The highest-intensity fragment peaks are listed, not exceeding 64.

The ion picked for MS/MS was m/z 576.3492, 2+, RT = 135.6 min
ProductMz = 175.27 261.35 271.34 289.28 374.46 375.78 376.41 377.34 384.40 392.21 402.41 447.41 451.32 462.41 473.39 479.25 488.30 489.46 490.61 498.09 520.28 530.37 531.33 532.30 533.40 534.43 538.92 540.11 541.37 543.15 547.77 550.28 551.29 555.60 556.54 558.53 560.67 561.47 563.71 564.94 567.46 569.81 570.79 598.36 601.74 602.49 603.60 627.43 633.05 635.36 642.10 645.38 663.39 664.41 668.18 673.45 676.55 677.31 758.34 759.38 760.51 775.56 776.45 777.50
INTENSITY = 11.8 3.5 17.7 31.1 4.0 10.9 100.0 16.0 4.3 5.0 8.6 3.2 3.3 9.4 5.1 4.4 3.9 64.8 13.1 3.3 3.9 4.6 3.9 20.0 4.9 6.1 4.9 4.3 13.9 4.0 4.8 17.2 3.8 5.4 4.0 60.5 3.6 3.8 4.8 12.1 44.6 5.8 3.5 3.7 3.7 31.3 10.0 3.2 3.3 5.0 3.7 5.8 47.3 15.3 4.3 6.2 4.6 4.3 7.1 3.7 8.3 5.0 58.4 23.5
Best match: DLYSALIK(tmt)
Reliability: 0.99
Mods: a TMT 6/10/11-plex tag on K8 | Molecular formula: C51[13C]4H91N10[15N]O15 | Calculated monoisotopic mass: 1150.6801 Da | Share of listed intensity explained: 64% | Protein match: CAAX prenyl protease 1 homolog (Zmpste24, Q80W54) | Position in protein: 430-437 | Protein's organism: Mus musculus | Residues the ladder does not order: D1-L2
Interpreted peaks: 376.41 is y1 | 489.46 is y2 | 776.45 is b7 | 663.39 is b6 | 567.46 is p-18^2+ | 602.49 is y3 | 777.50 is b7 M+1 | 532.30 is b5-18 | 550.28 is b5 | 377.34 is y1 M+1 | 664.41 is b6 M+1 | 490.61 is y2 M+1 | 603.60 is y3 M+1 | 462.41 is y6^2+ | 760.51 is y5 | 758.34 is b7-18 | 673.45 is y4 | 645.38 is b6-18 | 635.36 is a6 | 392.21 is b3 | 533.40 is b5-18 M+1 | 479.25 is b4 | 551.29 is b5 M+1 | 759.38 is b7-18 M+1

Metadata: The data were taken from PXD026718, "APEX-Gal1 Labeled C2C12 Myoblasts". The sample analysed here came from Mus musculus. The study looks for cell-surface interaction partners of the glycan binding protein galectin-1 in mouse myoblasts, since these interactions influence myogenic differentiation. A proximity labeling (APEX) galectin-1 construct biotinylated nearby proteins, which were enriched on streptavidin and quantified by TMT-multiplexed LC-MS/MS. Sample details: strain: C2C12; material: myoblast cells; treatment: APEX-galectin-1 proximity labeling; extract: streptavidin enrichment of biotinylated proteins. Proteins were cut into peptides with trypsin. How were the spectra acquired? On Orbitrap Fusion, using CID. MS2 resolution: low (0.5 m/z tolerance).